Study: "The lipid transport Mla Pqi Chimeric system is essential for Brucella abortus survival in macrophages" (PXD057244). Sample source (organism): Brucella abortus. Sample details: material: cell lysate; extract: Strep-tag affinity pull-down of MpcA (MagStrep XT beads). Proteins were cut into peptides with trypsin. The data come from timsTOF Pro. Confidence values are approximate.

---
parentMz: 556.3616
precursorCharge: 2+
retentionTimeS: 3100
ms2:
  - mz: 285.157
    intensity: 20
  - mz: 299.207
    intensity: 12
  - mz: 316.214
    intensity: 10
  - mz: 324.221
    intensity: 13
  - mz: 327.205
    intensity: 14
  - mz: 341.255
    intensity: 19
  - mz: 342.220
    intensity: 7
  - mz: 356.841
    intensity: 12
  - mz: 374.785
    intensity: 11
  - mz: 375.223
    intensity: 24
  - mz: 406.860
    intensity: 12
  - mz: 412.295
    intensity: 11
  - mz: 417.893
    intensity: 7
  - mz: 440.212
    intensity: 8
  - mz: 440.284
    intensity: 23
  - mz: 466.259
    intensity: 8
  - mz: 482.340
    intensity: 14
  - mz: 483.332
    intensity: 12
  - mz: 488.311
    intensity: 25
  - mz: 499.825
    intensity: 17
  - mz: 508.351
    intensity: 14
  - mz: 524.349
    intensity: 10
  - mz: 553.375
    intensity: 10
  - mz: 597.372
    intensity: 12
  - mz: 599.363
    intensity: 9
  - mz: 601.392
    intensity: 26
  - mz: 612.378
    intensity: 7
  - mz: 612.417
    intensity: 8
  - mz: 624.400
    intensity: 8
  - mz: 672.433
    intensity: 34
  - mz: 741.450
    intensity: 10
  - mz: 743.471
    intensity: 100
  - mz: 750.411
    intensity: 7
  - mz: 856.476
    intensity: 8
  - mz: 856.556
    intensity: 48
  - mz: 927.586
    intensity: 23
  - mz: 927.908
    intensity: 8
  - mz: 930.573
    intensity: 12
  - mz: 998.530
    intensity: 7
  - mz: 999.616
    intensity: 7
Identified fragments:
ion	m/z
int. AALA	327.205
y3+	375.223
a5+	412.295
b5+	440.284
y4+	488.311
y10++	499.825
y5+	601.392
b7+	624.400
y6+	672.433
y7+	743.471
y8+	856.556
y9+	927.586
Peptide: LAALAALIDIK
Match probability: 99%
Mods: none | Calculated monoisotopic mass: 1110.7012 Da | Mass error: +6.7 ppm | Matched intensity: 55% | Backbone bonds with an ion: 8 of 10 | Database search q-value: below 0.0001 | Protein match: Parvulin-like PPIase (BruAb1_1919, Q57AV6) | Species: Brucella abortus | Observed mass: 1110.709 Da